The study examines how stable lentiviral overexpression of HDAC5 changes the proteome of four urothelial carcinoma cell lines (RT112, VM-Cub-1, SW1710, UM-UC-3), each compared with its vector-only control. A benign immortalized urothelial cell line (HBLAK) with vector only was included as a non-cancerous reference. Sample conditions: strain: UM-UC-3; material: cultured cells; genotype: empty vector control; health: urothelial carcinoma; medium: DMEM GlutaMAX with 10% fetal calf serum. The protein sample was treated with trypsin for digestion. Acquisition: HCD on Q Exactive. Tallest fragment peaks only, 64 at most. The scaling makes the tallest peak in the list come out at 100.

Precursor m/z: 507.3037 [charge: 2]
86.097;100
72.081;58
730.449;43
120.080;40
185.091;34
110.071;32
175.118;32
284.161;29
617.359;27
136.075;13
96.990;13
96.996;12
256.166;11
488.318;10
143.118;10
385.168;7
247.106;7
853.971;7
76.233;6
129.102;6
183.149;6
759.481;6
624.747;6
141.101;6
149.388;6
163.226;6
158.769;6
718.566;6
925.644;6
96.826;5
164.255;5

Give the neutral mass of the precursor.
1012.593 Da, the result of (m/z minus 1.00728) times 2.

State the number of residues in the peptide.
It has 9 residues.

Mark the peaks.
y_1 +R 175.12 | y_4 +SLL 488.32 | y_5 +E 617.36 | y_6 +L 730.45 | b_2 +[+42.0106]-AA 185.09 | b_3 +V 284.16 | a_3 256.17 | immonium V 72.08 | immonium L/I 86.10

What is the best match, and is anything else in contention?
[+42.0106]-AAVLESLLR - 0.99